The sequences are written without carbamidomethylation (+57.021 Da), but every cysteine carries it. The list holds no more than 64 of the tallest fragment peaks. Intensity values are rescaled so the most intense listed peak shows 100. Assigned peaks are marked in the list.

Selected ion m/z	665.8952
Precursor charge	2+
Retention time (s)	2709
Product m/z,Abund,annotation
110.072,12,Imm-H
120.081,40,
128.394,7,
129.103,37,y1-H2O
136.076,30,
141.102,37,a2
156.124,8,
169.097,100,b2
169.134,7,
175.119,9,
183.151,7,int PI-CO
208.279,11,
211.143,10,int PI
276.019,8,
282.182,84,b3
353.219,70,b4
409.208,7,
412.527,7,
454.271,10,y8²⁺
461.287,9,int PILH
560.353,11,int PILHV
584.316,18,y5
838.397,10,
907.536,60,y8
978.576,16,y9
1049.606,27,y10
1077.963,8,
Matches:
- (+26.02)-AAIAAPILHVNSK: 35%
- something unlisted: 65%

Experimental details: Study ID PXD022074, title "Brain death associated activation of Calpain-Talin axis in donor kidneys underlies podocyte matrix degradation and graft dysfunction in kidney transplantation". Source species: Homo sapiens. Cleaved with trypsin. Data acquired on Q Exactive HF.